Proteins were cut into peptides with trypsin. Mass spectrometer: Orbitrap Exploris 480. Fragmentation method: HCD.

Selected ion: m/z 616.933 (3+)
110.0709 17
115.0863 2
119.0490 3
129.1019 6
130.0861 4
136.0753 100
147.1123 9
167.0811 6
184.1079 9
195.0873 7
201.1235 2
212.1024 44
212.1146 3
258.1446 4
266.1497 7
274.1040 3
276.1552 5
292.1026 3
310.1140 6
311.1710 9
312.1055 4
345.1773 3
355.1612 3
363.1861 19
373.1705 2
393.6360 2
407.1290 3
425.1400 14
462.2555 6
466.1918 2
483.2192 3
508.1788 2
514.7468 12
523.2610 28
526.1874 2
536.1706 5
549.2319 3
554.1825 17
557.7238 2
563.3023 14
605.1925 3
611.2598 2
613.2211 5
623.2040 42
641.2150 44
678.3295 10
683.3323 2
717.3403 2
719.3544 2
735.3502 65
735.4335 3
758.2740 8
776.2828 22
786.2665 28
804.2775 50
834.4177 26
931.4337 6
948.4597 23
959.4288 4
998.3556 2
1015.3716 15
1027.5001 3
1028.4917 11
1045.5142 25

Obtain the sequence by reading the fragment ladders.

Neutral precursor mass: 1847.777 Da, from m/z 616.933 at charge 3+.

y series, read from the C-terminus, beginning at water plus a proton (19.018):
y1 147.1123: +128.0945 = K
y2 276.1552: +129.0429 = E
y3 363.1861: +87.0309 = S
y4 462.2555: +99.0694 = V
y5 563.3023: +101.0468 = T
y6 678.3295: +115.0272 = D
y7 735.3502: +57.0207 = G
y8 834.4177: +99.0675 = V
y9 948.4597: +114.0420 = N
y10 1045.5142: +97.0545 = P
End of the y ladder to MH+: 803.27 = unidentified residues

b fragments, read from the N-terminus, starting with one proton (1.007):
b2 195.0873: +194.0800 = a gap that could be G + H
b3 310.1140: +115.0267 = D
b4 425.1400: +115.0260 = D
b5 554.1825: +129.0425 = E
b6 641.2150: +87.0325 = S
b7 804.2775: +163.0625 = Y
b9 1015.3716: +211.0941 = a gap that could be N + P

Sequence with mass gaps: [gap 194.0800]DDESYPNVGDTVSEK.

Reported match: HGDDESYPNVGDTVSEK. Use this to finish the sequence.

- HG: calculated 194.080, observed 194.0800
Calculated mass 1847.781 Da; observed 1847.777 Da.

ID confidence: very strong
Peak labels:
136.0753	immonium Y
735.3502	y(7)
804.2775	b(7)
641.2150	b(6)
212.1024	internal PN
623.2040	b(6)-H2O
786.2665	b(7)-H2O
523.2610	y(10) 2+
834.4177	y(8)
1045.5142	y(10)
948.4597	y(9)
776.2828	a(7)
363.1861	y(3)
110.0709	immonium H
554.1825	b(5)
1015.3716	b(9)
563.3023	y(5)
425.1400	b(4)
514.7468	y(10)-NH3 2+
1028.4917	y(10)-NH3
678.3295	y(6)
147.1123	y(1)
184.1079	internal PN-CO
311.1710	internal PNV
195.0873	b(2)
310.1140	b(3)
462.2555	y(4)
931.4337	y(9)-NH3
129.1019	y(1)-H2O
536.1706	b(5)-H2O
276.1552	y(2)
613.2211	a(6)
130.0861	y(1)-NH3
258.1446	y(2)-H2O
312.1055	b(6)-H2O 2+
274.1040	internal GDT
345.1773	y(3)-H2O
483.2192	internal PNVGD
1027.5001	y(10)-H2O
292.1026	b(3)-H2O
407.1290	b(4)-H2O
557.7238	b(10) 2+
373.1705	internal VGDT
717.3403	y(7)-H2O
393.6360	b(7)-H2O 2+
611.2598	p-NH3 3+
998.3556	b(9)-NH3
201.1235	internal TV
526.1874	a(5)